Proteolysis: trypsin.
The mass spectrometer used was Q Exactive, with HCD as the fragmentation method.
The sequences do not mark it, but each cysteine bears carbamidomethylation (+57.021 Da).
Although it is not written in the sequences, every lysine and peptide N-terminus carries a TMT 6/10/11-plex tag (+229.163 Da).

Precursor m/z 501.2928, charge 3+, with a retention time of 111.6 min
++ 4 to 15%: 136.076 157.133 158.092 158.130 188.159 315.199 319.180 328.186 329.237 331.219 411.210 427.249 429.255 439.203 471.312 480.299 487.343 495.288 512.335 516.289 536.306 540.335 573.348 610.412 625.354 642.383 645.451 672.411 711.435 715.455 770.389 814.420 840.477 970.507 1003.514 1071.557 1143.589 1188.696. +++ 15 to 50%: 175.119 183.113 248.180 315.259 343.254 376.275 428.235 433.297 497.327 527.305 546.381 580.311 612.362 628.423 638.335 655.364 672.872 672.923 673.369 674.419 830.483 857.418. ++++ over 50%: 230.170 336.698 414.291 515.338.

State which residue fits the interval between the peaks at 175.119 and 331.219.
Gap 156.100: arginine (R), residue mass 156.101.

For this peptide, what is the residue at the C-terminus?
Arginine, R.

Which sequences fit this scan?
LATLSDQVNRR
Conf.: secure, 99%
Could also be: nothing close

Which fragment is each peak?
158.09 (y1-NH3) | 175.12 (y1) | 230.17 (cleaved tag) | 315.26 (a1) | 328.19 (y5-NH3++) | 331.22 (y2) | 336.70 (y5++) | 343.25 (b1) | 414.29 (b2) | 427.25 (y3-H2O) | 428.24 (y3-NH3) | 487.34 (a3) | 495.29 (precursor-H2O+++) | 497.33 (b3-H2O) | 515.34 (b3) | 527.31 (y4-NH3) | 580.31 (y10++) | 610.41 (b4-H2O) | 628.42 (b4) | 655.36 (y5-NH3) | 715.46 (b5) | 770.39 (y6-NH3) | 830.48 (b6) | 857.42 (y7-NH3) | 970.51 (y8-NH3) | 1071.56 (y9-NH3)

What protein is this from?
Unconventional myosin-XVIIIa (MYO18A, Q92614), residues 1636 to 1646.

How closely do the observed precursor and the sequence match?
By calculation the m/z is 501.2931, which means an error of -0.6 ppm.